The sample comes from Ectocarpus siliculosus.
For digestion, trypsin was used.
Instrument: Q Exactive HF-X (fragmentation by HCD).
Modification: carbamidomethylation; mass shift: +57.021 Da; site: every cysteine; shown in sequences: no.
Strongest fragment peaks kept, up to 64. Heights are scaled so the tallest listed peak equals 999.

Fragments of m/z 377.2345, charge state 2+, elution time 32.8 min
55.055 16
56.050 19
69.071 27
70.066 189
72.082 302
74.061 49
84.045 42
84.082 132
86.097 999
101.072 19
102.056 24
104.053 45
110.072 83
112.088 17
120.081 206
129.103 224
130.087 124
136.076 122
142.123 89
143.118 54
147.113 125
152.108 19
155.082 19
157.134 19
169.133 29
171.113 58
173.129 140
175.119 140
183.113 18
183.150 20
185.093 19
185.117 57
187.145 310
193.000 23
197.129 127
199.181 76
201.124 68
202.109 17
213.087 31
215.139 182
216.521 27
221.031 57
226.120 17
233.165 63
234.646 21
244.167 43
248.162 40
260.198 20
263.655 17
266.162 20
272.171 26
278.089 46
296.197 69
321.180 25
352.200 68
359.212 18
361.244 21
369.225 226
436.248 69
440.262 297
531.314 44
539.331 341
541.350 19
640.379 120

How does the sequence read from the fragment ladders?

Converting the precursor at m/z 377.2345 (2+) to neutral mass gives 752.454 Da.

Stepping through the y ions from the C-terminus, beginning from water plus a proton (19.018):
y1 175.119: +156.101 = R
y2 272.171: +97.052 = P
y3 369.225: +97.054 = P
y4 440.262: +71.037 = A
y5 539.331: +99.069 = V
y6 640.379: +101.048 = T
From the final y ion to the full peptide (MH+): 113.08 = L/I

The peptide assignment is ITVAPPR, for which the calculated mass is 752.454 Da. These steps cannot tell L from I.

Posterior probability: 99%
Fragment matches: 86.10: imm. L/I, 539.33: y5, 187.15: a2, 72.08: imm. V, 440.26: y4, 369.23: y3, 70.07: imm. P, 215.14: b2, 173.13: TV-28 internal, 175.12: y1, 197.13: b2-18, 640.38: y6, 296.20: b3-18, 201.12: TV internal, 352.20: y3-17, 171.11: VA internal, 143.12: VA-28 internal, 74.06: imm. T, 272.17: y2, 183.11: TV-18 internal, 112.09: imm. R-17